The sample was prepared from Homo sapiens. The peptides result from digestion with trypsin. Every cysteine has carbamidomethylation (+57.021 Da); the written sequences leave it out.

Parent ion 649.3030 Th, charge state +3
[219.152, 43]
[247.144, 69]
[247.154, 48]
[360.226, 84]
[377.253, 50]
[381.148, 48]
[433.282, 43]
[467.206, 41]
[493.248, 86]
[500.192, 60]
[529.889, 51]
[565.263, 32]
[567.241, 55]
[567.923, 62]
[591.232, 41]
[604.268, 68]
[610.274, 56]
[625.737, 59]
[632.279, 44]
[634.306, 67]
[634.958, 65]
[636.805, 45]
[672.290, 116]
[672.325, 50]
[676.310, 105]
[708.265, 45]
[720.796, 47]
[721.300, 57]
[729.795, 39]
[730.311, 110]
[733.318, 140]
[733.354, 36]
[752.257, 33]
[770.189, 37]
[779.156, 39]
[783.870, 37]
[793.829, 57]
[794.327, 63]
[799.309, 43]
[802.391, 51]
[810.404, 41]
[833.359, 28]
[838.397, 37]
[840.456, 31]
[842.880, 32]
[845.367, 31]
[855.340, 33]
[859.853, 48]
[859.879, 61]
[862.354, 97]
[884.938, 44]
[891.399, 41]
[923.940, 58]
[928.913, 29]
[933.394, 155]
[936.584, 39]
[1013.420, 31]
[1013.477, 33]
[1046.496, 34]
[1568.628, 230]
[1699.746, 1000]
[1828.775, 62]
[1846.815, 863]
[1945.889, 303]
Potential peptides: {"VFLQDHCLAEGY[Phospho]GTKK": "confident, 99%"}
PTMs: phosphorylation on Y12
Calculated mass: 1944.8805 Da
Matched intensity: 66%
Source protein: NF-kappa-B-repressing factor (NKRF, O15226)
Residues whose order the peaks leave open: H6-C7, G13-K16
Fragment annotation: a2 (219.152), b2 (247.144), b3 (360.226), internal QDH (381.148), y4 (433.282), y8^2+ (467.206), y11^2+ (672.290), y5 (676.310), y12-H2O^2+ (720.796), y12-NH3^2+ (721.300), y12^2+ (729.795), y6 (733.318), y13^2+ (793.829), y13^2+ isotope (794.327), y7 (862.354), b15-H2O^2+ (891.399), y8 (933.394), b8 (1013.477), y9 (1046.496), y13-H2O (1568.628), y14 (1699.746), y15-H2O (1828.775), y15 (1846.815), precursor (1945.889)